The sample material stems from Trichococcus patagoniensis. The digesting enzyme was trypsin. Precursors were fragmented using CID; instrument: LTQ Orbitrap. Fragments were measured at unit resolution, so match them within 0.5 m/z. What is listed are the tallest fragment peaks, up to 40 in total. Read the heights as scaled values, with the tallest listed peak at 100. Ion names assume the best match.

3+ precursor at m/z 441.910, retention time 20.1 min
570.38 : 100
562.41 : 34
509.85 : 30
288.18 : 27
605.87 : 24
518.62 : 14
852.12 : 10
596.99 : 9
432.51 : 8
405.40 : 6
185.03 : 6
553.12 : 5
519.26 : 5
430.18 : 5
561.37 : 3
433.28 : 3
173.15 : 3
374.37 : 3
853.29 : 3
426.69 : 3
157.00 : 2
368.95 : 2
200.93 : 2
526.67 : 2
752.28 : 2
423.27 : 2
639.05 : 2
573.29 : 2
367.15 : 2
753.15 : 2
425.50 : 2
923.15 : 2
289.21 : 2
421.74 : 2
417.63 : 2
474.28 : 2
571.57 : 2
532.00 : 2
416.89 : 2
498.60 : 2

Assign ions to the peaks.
[(288.18, "y2"), (405.40, "y7 2+"), (526.67, "y9 2+"), (570.38, "y10 2+"), (605.87, "y11 2+"), (185.03, "b2"), (518.62, "b10 2+"), (561.37, "y10-H2O 2+"), (596.99, "y11-H2O 2+"), (509.85, "b10-H2O 2+")]

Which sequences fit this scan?
LASNEVHVADIR (99%)

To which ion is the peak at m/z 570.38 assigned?
The m/z 570.38 peak is y10 2+, meaning the last 10 residues (SNEVHVADIR), charge 2+.

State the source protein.
O-acetylhomoserine (Thiol)-lyase (C8U37_101176, A0A2T5IR78), residues 358 to 369.